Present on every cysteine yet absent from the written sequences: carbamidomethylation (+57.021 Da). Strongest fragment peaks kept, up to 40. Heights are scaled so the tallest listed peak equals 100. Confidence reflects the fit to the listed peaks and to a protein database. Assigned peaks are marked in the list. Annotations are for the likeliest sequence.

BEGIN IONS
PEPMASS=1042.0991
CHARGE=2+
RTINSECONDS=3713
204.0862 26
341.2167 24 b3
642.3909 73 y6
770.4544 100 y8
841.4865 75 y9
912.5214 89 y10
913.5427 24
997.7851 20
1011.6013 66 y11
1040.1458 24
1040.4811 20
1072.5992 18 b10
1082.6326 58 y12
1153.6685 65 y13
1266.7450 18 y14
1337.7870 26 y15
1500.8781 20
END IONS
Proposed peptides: {"LVQIEYALAAVAAGAPSIGIR": 0.99}
Elemental formula: C95H159N25O27
Monoisotopic mass: 2082.1837 Da
Explained intensity: 82%
Cleavages seen: 10 of 20
Neutral mass: 2082.184 Da

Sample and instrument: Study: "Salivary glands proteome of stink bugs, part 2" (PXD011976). The origin of the sample is Nezara viridula. Sample conditions: material: salivary glands; sex and stage: mature female; extract: soluble protein extract, trypsin digest. Peptides were generated by digestion with trypsin. The measurements were made on Q Exactive Plus.